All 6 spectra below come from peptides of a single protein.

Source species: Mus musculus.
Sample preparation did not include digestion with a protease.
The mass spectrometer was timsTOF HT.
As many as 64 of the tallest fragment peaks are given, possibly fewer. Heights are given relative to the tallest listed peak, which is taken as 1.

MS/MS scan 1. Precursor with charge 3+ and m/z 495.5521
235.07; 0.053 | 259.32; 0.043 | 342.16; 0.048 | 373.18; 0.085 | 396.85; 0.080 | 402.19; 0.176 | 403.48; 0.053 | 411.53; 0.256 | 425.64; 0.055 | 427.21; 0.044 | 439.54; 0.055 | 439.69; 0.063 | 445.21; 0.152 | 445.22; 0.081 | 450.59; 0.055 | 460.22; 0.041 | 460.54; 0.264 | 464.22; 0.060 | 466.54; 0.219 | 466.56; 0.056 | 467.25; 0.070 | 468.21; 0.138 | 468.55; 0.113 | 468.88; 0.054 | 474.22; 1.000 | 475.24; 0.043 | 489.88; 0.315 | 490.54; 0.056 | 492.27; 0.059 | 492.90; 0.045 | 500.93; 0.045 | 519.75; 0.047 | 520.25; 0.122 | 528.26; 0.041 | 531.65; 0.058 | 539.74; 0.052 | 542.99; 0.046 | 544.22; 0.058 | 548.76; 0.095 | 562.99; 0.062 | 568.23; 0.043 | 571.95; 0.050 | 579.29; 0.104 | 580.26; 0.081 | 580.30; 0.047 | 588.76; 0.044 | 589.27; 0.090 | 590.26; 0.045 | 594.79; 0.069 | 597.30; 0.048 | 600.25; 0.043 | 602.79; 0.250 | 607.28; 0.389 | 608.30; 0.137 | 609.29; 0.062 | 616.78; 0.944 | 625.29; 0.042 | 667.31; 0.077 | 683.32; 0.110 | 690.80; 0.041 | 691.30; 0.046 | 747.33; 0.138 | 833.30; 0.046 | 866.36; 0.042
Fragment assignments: 235.07: y2-H2O; 373.18: b3; 439.69: y8^2; 474.22: precursor-CH4SO^3; 489.88: precursor-NH3^3; 519.75: b9^2; 520.25: b4; 539.74: b10-NH3^2; 579.29: a5; 589.27: b5-H2O; 590.26: b5-NH3; 600.25: y11^2; 607.28: b5; 616.78: b11^2; 683.32: y7-CH4SO; 747.33: y7
Likeliest peptide: RESFSMGSRGHM(ox)S, near certain

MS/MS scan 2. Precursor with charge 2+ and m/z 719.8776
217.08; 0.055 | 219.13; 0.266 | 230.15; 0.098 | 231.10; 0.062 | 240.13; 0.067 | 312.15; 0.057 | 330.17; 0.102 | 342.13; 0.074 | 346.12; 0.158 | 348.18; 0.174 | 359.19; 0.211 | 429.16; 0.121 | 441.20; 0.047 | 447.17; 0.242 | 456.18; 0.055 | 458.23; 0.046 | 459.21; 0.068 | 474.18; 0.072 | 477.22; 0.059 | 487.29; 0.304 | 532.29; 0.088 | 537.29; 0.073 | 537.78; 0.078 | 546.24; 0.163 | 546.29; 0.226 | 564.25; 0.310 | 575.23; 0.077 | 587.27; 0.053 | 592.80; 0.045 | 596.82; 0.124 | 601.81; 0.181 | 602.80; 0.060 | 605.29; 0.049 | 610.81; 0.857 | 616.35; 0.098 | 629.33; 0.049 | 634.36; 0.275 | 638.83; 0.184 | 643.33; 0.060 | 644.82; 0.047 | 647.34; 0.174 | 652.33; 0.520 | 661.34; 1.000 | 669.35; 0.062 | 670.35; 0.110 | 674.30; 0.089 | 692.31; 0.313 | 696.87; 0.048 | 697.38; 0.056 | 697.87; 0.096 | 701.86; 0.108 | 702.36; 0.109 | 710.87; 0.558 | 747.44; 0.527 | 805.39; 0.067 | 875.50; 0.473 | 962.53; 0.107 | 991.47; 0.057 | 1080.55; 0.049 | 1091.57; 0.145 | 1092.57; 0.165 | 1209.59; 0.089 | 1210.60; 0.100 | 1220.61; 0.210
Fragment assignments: 219.13: y2; 230.15: b2; 231.10: int(ET); 330.17: y3-H2O; 346.12: int(SEE); 348.18: y3; 359.19: b3; 447.17: int(SEET); 458.23: int(LQSE); 459.21: y4-H2O; 474.18: int(QSEE); 477.22: y4; 487.29: b4; 537.29: b9-H2O^2; 537.78: b9-NH3^2; 546.24: y5-H2O; 546.29: b9^2; 564.25: y5; 601.81: b10-H2O^2; 605.29: y10^2; 610.81: b10^2; 616.35: b5-H2O; 634.36: b5; 652.33: b11-H2O^2; 661.34: b11^2; 669.35: y11^2; 674.30: y6-H2O; 692.31: y6; 710.87: precursor-H2O^2; 747.44: b6; 805.39: y7; 875.50: b7; 962.53: b8; 1080.55: y9; 1091.57: b9; 1092.57: b9 isotope; 1209.59: y10; 1210.60: y10 isotope; 1220.61: b10
Likeliest peptide: TKEKFLQSEETV, near certain

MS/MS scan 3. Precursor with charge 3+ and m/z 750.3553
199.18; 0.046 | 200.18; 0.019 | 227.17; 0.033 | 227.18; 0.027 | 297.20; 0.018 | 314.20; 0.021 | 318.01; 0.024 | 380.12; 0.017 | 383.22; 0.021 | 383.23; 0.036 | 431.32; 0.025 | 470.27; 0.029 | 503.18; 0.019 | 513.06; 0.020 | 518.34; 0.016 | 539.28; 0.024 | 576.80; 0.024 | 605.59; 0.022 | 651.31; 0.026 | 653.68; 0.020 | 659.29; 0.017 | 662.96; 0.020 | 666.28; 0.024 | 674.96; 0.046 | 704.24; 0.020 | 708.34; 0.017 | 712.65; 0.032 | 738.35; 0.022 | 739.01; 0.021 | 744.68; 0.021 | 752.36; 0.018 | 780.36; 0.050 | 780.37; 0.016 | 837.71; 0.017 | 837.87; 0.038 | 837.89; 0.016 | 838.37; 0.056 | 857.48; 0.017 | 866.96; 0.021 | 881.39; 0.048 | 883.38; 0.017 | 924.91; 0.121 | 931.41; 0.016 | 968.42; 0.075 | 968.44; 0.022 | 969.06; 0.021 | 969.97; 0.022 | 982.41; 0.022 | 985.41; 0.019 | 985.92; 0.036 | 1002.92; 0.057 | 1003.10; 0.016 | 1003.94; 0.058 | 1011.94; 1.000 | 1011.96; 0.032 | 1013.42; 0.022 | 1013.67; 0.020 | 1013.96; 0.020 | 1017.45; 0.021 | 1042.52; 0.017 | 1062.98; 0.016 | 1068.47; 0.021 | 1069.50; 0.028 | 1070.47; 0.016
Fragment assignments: 199.18: a2; 227.18: b2; 314.20: b3; 383.23: b4-H2O; 470.27: b5-H2O; 518.34: y4; 651.31: y11^2; 674.96: y19^3; 708.34: y12^2; 712.65: y20^3; 744.68: precursor-NH3^3; 780.36: y14^2; 837.87: y15^2; 838.37: y15^2 isotope; 881.39: y16^2; 924.91: y17^2; 931.41: b10-NH3; 968.42: y18^2; 1002.92: y19-H2O^2; 1011.94: y19^2; 1068.47: y20^2
Likeliest peptide: IISSSSDGSNMEGESSYSKRK, near certain

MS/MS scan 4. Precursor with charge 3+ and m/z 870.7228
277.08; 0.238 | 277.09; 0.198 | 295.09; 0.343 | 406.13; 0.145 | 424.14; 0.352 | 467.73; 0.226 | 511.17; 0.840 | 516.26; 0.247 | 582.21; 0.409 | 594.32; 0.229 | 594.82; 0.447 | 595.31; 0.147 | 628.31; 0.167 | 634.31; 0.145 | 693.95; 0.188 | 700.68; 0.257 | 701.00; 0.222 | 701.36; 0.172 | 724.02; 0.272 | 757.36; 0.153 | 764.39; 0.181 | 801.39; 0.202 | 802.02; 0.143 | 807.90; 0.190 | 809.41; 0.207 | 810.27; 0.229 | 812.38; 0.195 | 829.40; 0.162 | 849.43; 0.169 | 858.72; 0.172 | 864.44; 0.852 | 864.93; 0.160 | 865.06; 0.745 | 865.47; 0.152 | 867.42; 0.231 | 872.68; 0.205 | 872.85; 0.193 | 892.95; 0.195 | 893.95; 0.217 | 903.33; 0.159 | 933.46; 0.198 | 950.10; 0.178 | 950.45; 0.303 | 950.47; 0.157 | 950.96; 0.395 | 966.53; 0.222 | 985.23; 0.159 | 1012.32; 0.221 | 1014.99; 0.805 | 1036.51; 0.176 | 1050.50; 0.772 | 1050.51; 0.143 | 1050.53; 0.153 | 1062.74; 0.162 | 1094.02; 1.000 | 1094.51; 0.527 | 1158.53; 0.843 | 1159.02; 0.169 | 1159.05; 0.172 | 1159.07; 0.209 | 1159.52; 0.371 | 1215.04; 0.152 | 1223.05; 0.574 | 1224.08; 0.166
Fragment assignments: 277.08: y2-H2O; 295.09: y2; 406.13: y3-H2O; 424.14: y3; 511.17: y4; 516.26: b9^2; 582.21: y5; 594.32: b10^2; 764.39: b13^2; 807.90: b14^2; 864.44: b15^2; 865.06: precursor-NH3^3; 892.95: b16^2; 950.47: b17^2; 1014.99: b18^2; 1050.50: b19^2; 1094.02: b20^2; 1158.53: b21^2; 1223.05: b22^2
Likeliest peptide: RSSEPEVFVRPQDSIGDEASEEM(ox), near certain

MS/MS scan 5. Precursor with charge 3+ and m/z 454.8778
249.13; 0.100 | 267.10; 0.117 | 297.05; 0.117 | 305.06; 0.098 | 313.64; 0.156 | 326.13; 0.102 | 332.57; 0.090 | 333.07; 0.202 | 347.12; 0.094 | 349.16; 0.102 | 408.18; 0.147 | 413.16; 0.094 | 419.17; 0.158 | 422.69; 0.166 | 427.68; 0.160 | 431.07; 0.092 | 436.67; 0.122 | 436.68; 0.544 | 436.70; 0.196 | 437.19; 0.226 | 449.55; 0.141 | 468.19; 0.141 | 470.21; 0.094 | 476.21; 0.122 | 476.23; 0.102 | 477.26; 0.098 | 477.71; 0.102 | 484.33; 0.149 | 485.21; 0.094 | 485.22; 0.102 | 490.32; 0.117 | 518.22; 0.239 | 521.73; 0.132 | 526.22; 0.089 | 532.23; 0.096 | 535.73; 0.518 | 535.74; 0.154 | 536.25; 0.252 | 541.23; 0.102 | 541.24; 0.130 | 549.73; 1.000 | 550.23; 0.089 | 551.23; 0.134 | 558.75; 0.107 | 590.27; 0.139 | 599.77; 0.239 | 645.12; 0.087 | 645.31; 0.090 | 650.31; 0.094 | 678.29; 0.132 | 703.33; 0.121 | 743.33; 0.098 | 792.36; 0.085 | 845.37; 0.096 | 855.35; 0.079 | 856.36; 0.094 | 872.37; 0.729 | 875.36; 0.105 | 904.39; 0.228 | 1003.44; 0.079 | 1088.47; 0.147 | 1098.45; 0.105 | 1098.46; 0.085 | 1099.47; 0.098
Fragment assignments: 326.13: b3; 413.16: b4; 427.68: b8-H2O^2; 436.68: b8^2; 476.21: b9-H2O^2; 485.21: b9^2; 541.23: b10-NH3^2; 549.73: b10^2; 590.27: b11-H2O^2; 743.33: b7; 855.35: b8-NH3; 872.37: b8; 1098.46: b10; 1099.47: b10 isotope
Likeliest peptide: GHMSRSSEPEVF, very likely

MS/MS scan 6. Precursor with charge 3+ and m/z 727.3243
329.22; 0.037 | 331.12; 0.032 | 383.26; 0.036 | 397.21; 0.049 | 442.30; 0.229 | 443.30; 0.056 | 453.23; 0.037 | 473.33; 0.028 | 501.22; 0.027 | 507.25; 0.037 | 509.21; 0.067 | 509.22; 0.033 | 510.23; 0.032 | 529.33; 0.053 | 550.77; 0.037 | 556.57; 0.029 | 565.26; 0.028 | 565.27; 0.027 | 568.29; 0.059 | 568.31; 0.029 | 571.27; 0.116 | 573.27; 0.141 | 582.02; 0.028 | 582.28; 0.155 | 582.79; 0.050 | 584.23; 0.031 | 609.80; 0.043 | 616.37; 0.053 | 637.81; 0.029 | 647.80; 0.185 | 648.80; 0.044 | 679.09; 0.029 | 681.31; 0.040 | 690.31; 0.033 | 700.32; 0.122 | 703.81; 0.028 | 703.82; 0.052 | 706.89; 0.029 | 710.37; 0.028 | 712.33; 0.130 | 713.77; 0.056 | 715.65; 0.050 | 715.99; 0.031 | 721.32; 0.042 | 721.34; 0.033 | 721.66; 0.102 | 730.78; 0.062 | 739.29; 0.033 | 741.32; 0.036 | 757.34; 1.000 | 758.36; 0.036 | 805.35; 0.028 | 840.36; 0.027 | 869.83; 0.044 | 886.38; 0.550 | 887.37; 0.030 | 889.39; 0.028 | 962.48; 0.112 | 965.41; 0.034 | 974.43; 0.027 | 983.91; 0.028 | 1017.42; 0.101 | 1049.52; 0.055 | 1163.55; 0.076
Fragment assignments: 329.22: b3; 397.21: y3; 442.30: b4; 453.23: b9^2; 509.21: y9^2; 529.33: b5; 571.27: y5; 573.27: b12-H2O^2; 582.28: b12^2; 616.37: b6; 647.80: b13^2; 700.32: y6; 703.81: b14-NH3^2; 712.33: b14^2; 721.32: precursor-H2O^3; 721.66: precursor-NH3^3; 730.78: y14-NH3^2; 739.29: y14^2; 757.34: y7; 805.35: b16^2; 840.36: b17-NH3^2; 869.83: y17^2; 886.38: y8; 962.48: b10; 965.41: b19-NH3^2; 974.43: y19-NH3^2; 1017.42: y9; 1049.52: b11; 1163.55: b12
Likeliest peptide: SKIISSSSDGSNMEGESSYSK, near certain

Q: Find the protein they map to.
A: Seminal vesicle secretory protein 4 (Svs4, P18419).

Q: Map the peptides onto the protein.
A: TKEKFLQSEETV (24-35), RESFSMGSRGHMS (36-48), GHMSRSSEPEVF (45-56), RSSEPEVFVRPQDSIGDEASEEM (49-71), SKIISSSSDGSNMEGESSYSK (81-101), IISSSSDGSNMEGESSYSKRK (83-103).

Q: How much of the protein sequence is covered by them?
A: Residues covered: 71; residues in the protein: 113; coverage: 63%.